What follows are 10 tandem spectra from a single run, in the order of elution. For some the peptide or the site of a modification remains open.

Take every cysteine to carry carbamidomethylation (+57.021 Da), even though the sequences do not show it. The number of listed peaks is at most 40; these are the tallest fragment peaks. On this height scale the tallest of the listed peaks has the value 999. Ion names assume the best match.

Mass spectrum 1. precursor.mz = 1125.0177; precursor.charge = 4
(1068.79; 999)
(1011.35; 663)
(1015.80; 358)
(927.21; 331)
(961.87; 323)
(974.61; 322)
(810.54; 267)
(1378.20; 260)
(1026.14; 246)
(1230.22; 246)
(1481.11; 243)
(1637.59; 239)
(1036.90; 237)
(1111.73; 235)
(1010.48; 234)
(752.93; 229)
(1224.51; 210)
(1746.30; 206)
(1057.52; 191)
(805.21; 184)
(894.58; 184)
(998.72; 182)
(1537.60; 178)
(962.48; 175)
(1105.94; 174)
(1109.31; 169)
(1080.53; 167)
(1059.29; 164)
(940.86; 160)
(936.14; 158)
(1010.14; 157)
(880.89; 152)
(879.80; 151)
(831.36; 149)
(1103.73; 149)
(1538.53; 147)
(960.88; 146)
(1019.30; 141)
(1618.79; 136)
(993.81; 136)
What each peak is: y25++ (1481.11); y21++ (1224.51); y8 (894.58); b12 or b24++ (1537.60)
Best candidate: QQQQQQQQQQQQQQQQQQQQQQQQTVSQNTNSDQSSR [45%]

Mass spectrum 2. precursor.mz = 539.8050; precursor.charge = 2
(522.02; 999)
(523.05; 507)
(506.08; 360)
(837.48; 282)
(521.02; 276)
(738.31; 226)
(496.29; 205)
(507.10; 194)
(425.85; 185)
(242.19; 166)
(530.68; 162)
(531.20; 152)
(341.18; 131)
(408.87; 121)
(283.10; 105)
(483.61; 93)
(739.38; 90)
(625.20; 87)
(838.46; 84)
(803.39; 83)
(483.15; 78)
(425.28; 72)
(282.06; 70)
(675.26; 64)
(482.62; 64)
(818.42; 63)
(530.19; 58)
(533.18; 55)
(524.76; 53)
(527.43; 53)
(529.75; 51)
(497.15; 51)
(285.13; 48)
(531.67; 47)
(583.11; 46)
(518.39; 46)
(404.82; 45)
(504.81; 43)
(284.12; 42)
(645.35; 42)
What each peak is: y7 (837.48); y6 (738.31); y4 (496.29); b2 (242.19); precursor-H2O++ (530.68); b3 (341.18); y6 M+1 (739.38); y5 (625.20); y7 M+1 (838.46); y4 M+1 (497.15)
Best candidate: IQVLEPHSR [99%]

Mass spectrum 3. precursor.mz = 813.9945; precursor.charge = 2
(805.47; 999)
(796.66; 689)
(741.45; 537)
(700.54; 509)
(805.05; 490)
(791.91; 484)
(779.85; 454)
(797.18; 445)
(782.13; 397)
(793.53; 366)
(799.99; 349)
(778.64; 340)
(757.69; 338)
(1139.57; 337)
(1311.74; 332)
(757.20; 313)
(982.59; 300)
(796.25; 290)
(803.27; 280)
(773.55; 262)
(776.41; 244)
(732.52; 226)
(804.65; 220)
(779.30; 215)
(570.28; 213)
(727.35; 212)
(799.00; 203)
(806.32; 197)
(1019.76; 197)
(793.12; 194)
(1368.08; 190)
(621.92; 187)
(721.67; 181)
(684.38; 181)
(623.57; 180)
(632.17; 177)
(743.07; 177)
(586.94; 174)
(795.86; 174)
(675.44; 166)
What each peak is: precursor-H2O++ (805.05); y13++ (757.69); y7 (773.55); b12++ (684.38)
Best candidate: ILVKRDELTLEGIK [90%]

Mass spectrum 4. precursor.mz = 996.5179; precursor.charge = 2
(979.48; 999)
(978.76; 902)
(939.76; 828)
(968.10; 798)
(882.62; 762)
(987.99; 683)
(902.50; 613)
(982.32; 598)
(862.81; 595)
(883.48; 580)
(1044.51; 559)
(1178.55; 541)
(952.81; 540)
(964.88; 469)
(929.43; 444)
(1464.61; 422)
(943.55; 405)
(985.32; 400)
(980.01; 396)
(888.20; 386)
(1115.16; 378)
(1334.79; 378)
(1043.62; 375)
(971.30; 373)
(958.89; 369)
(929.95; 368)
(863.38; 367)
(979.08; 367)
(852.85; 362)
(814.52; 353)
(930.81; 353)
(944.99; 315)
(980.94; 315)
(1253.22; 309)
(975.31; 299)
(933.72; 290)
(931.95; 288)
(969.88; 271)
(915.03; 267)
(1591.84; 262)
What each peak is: b10 (1178.55); y9 (929.43); y12 (1334.79); y10 (1043.62); y8 (814.52)
Best candidate: TQVTVEYKNDGGAMIPIR [90%]

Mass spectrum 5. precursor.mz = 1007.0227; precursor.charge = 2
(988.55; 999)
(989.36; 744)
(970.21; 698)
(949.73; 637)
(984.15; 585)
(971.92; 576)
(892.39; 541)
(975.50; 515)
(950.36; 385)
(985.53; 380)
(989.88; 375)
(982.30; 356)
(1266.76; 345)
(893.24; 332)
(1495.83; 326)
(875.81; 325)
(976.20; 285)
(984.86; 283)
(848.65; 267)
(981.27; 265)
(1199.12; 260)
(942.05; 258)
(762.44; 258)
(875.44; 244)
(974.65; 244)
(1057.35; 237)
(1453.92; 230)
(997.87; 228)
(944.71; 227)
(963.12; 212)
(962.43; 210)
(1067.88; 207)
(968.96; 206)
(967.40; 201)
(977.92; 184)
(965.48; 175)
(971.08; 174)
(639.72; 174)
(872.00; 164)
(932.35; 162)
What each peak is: y10 (1266.76); y13 (1495.83); y6 (762.44); y7 (875.44); y8 (974.65); b13 (1453.92)
Best candidate: FKEISAAYEVLSDEQKR [90%]

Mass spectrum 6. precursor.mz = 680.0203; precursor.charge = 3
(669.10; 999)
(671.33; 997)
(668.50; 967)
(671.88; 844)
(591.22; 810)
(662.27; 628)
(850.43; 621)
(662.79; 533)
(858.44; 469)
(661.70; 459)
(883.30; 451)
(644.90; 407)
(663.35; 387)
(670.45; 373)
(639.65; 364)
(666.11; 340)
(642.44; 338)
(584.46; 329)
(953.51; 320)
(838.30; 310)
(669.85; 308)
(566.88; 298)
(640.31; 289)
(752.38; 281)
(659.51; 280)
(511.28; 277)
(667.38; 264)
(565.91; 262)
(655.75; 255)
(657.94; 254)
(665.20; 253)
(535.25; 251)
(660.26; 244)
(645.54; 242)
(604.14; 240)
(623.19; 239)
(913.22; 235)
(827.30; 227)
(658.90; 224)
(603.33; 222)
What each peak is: b5 or y11++ (591.22); b8 (858.44); y9 (953.51); y8 (838.30); b14++ (752.38); y5 (535.25); y17++ (913.22)
Best candidate: RGDYVPGLKVDGMDAFAVK [90%]

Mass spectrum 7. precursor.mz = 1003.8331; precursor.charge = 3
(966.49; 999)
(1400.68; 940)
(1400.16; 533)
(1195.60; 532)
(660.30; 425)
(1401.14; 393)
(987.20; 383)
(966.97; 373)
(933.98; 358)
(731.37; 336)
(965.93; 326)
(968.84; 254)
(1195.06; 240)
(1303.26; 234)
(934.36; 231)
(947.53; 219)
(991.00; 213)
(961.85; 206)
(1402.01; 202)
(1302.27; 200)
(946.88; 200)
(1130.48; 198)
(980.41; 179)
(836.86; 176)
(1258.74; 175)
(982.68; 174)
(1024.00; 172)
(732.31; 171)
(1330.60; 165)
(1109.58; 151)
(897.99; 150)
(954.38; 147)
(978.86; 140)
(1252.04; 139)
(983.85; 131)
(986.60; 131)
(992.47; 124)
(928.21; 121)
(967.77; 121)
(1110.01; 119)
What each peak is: y29+++ (966.49); y28++ (1400.16); y28+++ (933.98); y24++ (1195.06); y26++ (1302.27); y19++ (980.41); y20++ (1024.00); y25++ (1252.04)
Best candidate: LPPVTLGDGISSSQSASGHQTAWFGAPGQR [60%]

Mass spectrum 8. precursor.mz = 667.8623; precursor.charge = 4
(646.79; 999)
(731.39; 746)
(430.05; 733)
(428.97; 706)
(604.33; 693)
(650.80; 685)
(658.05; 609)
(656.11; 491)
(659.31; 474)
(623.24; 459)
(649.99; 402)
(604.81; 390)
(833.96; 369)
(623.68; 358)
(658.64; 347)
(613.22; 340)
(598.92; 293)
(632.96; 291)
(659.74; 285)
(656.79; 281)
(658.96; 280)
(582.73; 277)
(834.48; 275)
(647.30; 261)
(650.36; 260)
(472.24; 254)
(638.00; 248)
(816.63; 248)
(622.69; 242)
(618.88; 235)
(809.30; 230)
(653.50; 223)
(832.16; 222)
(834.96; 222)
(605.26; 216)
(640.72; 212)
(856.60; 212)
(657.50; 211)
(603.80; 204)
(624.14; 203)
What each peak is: y7 (731.39); b8++ (428.97); y4 (472.24); b8 (856.60)
Best candidate: GFEKPSPIQEESIPIALTGSDILAR [60%]

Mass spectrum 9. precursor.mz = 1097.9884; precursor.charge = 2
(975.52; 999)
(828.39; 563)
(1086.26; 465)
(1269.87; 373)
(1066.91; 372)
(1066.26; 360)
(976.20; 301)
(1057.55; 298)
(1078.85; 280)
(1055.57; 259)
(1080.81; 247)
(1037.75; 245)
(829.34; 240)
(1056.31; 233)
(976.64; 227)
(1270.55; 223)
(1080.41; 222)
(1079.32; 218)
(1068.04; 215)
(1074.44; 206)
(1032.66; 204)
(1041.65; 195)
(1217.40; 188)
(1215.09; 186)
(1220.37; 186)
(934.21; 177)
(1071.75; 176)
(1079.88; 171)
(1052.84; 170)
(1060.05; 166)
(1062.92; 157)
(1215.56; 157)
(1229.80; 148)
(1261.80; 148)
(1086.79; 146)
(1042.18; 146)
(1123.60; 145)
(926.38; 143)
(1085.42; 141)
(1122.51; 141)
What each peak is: y8 (975.52); y10 (1269.87); b9-NH3 (1056.31); y17++ (1032.66); b10 (1220.37); b8 (926.38); y9 (1122.51)
Best candidate: MSNYDTDVFM(+15.99)PIFDDIQK [60%]

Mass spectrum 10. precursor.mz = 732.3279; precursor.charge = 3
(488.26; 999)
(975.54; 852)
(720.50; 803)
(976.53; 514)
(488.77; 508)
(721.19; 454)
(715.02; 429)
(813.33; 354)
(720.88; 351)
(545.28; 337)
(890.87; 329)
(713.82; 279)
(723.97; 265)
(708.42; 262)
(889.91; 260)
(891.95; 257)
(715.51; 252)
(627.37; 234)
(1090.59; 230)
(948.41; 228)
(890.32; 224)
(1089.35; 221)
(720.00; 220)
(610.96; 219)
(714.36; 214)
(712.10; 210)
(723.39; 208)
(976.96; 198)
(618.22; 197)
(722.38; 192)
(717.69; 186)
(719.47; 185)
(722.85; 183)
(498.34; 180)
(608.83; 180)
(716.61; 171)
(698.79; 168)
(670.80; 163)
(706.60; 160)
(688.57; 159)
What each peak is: y8++ (488.26); y8 (975.54); y8 M+1 (976.53); b9++ (545.28); y10++ or b5 (627.37); b9 (1089.35); b10++ (610.96); y5 (618.22)
Best candidate: M(+15.99)SNYDTDVFMPIFDDIQK [60%]

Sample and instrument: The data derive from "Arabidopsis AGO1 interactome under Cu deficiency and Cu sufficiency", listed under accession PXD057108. The sample analysed here came from Arabidopsis thaliana. The study searches for proteins interacting with ARGONAUTE 1 (AGO1) in Arabidopsis seedlings grown under copper deficiency or copper sufficiency. Twin-Strep-tagged AGO1 complexes from independent transgenic lines were affinity purified and identified by tandem MS, with a TST-GFP line as a control for nonspecific binding. Sample details: strain: Col-0; material: seedlings; time: 12 days growth; extract: Strep-Tactin affinity purification of TST-AGO1 complexes. Digestion of the proteins employed trypsin. Instrument: Orbitrap Fusion (fragmentation by CID). Fragments were measured at unit resolution, so match them within 0.5 m/z.